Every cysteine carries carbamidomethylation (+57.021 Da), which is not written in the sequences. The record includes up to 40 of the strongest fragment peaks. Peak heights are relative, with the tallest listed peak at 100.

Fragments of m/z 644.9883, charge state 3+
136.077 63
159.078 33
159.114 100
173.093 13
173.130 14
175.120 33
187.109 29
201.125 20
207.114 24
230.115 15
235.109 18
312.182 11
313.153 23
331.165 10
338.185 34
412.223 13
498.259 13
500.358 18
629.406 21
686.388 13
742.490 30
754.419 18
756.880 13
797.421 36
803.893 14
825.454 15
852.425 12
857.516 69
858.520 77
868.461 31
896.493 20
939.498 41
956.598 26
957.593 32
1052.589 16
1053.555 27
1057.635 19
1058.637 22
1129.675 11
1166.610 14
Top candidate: SVYAAEEMLAAGAK(+43.01)WHR
Estimated confidence: highly likely
PTMs: carbamylation on K14 | Elemental formula: C85H129N25O25S | Calculated mass: 1931.9312 Da | Explained intensity: 38% | Bond coverage: 9 of 16 | Precursor neutral mass: 1931.943 Da
Peak labels: 159.114 [a2]; 136.077 [Y immonium]; 939.498 [y8]; 797.421 [y6]; 175.120 [y1]; 868.461 [y7]; 187.109 [b2]; 1052.589 [y9]; 1166.610 [y10-NH3]; 498.259 [y3]; 756.880 [y13²⁺]; 312.182 [y2]

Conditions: Organisms in this study: Ixodes scapularis and Oryctolagus cuniculus. Experimental condition: extract: urea protein extract, trypsin digest. Cleavage enzyme: trypsin. These spectra were measured on Q Exactive HF.